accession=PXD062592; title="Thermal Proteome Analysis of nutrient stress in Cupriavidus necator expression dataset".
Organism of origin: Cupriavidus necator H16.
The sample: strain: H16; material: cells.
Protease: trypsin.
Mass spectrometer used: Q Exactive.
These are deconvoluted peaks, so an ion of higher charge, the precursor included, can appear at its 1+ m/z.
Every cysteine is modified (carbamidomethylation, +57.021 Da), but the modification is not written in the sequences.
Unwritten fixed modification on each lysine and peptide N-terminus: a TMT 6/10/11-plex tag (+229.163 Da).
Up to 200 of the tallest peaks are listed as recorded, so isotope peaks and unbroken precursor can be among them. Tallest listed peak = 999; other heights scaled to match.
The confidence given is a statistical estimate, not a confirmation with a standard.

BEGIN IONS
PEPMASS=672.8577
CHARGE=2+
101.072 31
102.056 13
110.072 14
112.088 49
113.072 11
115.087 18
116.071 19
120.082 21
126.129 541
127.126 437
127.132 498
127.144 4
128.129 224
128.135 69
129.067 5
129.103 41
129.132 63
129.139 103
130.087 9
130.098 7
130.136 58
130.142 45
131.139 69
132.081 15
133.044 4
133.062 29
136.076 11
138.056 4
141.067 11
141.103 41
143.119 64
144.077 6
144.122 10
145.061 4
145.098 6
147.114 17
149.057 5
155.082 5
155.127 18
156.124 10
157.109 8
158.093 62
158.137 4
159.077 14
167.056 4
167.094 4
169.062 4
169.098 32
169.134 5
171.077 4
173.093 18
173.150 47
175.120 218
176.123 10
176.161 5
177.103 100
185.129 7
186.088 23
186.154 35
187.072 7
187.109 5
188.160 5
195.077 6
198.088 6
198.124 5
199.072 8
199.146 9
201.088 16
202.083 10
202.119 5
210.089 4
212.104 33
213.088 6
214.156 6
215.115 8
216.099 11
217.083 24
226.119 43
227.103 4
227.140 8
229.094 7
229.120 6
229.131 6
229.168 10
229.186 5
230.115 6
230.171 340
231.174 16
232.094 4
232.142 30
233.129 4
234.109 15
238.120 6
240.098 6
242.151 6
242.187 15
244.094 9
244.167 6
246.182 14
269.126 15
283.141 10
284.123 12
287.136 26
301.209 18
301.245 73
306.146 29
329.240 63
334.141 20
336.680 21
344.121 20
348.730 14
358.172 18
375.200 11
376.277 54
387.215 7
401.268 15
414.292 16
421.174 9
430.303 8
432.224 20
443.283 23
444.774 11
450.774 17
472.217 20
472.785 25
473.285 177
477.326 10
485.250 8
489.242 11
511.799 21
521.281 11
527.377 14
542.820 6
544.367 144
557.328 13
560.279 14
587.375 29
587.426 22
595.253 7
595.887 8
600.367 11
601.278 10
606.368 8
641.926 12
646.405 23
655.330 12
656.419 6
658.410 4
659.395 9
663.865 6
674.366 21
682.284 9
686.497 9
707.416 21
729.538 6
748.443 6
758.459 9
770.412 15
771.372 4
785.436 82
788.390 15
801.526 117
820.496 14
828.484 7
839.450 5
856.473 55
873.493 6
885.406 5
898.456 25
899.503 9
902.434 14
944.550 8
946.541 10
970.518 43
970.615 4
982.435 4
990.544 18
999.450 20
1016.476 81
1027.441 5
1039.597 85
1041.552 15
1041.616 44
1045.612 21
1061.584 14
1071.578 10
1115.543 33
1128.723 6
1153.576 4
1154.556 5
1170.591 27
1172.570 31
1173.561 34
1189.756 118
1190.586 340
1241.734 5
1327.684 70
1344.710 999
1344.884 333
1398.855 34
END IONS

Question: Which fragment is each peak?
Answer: 102.06 -> immonium E; 112.09 -> immonium R-NH3; 126.13 -> reporter; 127.13 -> reporter; 127.13 -> reporter; 128.13 -> reporter; 128.14 -> reporter; 129.13 -> reporter; 129.14 -> reporter; 130.14 -> reporter; 130.14 -> reporter; 131.14 -> reporter; 157.11 -> y1-H2O; 158.09 -> y1-NH3; 175.12 -> y1; 176.12 -> y1 13C; 230.17 -> cleaved tag; 231.17 -> cleaved tag 13C; 287.14 -> y2-NH3; 301.25 -> a1; 329.24 -> b1; 358.17 -> y3-NH3; 375.20 -> y3; 443.28 -> b2; 472.22 -> y4-NH3; 489.24 -> y4; 557.33 -> b3; 560.28 -> y5; 655.33 -> b4-NH3; 785.44 -> b5; 788.39 -> y7; 828.48 -> a6; 839.45 -> b6-NH3; 856.47 -> b6; 885.41 -> y8-NH3; 902.43 -> y8; 970.52 -> b7; 999.45 -> y9-NH3; 1016.48 -> y9; 1041.55 -> b8; 1153.58 -> b9-NH3; 1170.59 -> b9; 1344.71 -> prec

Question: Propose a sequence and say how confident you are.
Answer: VNNDLANAER
Probability: 99%

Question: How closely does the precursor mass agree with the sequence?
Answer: The theoretical m/z is 672.8571, which gives an error of +0.9 ppm.

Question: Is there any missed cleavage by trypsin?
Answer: There are none.

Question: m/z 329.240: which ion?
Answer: The annotation at m/z 329.240 is b1, which stands for the first residue (V), charge 1+.

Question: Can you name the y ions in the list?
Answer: y1, y3, y4, y5, y7, y8 and y9.